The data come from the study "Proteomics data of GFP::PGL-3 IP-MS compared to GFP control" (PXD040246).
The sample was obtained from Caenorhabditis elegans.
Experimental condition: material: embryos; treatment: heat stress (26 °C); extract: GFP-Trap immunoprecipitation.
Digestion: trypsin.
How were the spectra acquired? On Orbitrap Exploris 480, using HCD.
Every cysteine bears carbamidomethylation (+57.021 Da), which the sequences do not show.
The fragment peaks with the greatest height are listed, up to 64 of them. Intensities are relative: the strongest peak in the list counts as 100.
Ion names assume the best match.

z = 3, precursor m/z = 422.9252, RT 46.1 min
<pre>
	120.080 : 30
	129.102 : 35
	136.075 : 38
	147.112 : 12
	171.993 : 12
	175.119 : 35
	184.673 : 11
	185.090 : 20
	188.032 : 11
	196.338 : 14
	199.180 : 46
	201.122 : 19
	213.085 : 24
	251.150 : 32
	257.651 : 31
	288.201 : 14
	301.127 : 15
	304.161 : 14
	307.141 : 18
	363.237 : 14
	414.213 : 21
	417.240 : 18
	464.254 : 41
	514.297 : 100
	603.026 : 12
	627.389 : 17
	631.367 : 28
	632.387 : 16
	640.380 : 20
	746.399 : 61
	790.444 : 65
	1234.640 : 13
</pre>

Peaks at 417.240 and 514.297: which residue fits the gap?
The match is proline (P): gap 97.057, residue mass 97.053.

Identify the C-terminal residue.
Arginine (R)

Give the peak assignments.
y1 (175.119), y2 (304.161), y3 (417.240), y4 (514.297), y4 2+ (257.651), y6 (790.444), y7 2+ (464.254), b5 (640.380), a2 (199.180), int LH (251.150), int HY (301.127), int LHY (414.213), Imm-Y (136.075)

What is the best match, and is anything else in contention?
LLLHYLPLER
Probability correct: 99%

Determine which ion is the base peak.
The peak at m/z 514.297 is assigned to y4, which represents the last 4 residues (PLER), charge 1+.

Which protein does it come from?
TBC1 domain family member 13 (tbc-13, Q20436), residues 47 to 56.

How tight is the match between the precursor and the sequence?
Calculation gives m/z 422.9238, hence an error of +3.3 ppm.

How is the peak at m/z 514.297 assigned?
m/z 514.297 represents y4, namely the last 4 residues (PLER), charge 1+.